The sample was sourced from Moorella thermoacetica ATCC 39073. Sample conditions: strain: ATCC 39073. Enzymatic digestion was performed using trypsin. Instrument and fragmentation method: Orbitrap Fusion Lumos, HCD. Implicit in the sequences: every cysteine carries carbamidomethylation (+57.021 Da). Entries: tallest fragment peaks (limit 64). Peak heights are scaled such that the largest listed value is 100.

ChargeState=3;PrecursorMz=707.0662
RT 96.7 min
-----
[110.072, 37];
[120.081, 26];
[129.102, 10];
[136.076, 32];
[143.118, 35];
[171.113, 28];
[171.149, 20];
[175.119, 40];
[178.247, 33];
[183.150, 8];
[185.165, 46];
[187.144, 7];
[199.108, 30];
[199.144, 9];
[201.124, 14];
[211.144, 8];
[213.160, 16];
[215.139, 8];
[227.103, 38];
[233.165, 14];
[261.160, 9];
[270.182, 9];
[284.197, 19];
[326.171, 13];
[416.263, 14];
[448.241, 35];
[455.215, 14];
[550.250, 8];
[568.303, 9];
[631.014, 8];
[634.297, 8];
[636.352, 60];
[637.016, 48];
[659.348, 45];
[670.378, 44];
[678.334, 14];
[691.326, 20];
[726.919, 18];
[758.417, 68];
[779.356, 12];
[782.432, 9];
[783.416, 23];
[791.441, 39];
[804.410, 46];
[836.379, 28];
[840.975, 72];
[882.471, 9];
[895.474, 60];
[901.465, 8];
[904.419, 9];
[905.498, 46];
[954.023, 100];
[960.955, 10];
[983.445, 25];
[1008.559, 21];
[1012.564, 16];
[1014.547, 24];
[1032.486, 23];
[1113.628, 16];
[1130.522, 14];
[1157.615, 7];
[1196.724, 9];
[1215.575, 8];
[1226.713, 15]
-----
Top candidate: none found
Precursor neutral mass: 2118.177 Da